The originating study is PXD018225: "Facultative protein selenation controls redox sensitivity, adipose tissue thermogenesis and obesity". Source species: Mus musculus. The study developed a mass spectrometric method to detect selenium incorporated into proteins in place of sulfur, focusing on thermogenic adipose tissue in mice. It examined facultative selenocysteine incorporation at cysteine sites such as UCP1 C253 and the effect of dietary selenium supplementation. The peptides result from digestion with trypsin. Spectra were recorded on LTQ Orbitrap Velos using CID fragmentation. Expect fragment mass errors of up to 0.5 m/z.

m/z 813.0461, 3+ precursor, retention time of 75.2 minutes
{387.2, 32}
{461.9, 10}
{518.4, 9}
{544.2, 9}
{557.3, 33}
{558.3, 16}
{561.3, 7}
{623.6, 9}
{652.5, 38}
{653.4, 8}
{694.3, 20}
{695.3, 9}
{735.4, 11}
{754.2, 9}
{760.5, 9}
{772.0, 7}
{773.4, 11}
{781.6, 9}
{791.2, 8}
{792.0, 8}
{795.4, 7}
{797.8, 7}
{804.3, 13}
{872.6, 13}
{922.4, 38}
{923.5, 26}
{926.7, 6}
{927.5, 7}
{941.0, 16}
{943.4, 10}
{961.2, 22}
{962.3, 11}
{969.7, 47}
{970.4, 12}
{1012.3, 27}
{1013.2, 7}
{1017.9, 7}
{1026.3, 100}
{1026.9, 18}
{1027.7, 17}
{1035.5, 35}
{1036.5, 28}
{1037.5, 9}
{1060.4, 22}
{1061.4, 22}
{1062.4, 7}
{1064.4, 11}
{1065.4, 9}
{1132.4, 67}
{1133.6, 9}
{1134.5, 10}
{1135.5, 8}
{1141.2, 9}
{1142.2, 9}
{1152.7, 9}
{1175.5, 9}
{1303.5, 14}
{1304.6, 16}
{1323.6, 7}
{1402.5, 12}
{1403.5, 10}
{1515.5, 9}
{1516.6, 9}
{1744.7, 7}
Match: [+229.1629]-SC[+125.0477]C[+125.0477]TSVNEVIC[+125.0477]HGIPDR
Certainty: firm, 99%
Mods: a TMT 6/10/11-plex tag on the N-terminus, N-ethylmaleimide on C2, N-ethylmaleimide on C3 and N-ethylmaleimide on C11; Chemical formula: C99[13C]4H162N27[15N]O34S3; Mass error: +3.7 ppm; Explained intensity: 65%; Bonds covered: 10 of 16; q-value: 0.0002; Measured neutral mass: 2436.116 Da; Stretches of unproven order: C2-V6, N7-E8, P15-D16
What each peak is:
387.2: y3
461.9: y7^2
518.4: y8^2
557.3: y5
558.3: y5 13C
652.5: b8^2
694.3: y6
695.3: y6 13C
773.4: b3 or y13-H2O^2
872.6: b11^2
922.4: y7
923.5: y7 13C
941.0: b12^2
943.4: b5-H2O
969.7: b13^2
1026.3: b14^2
1035.5: y8
1036.5: y8 13C
1060.4: b6
1061.4: y16^2
1132.4: b16^2
1134.5: y9
1135.5: y9 13C
1303.5: b8
1402.5: b9
1403.5: b9 13C
1515.5: b10
1516.6: b10 13C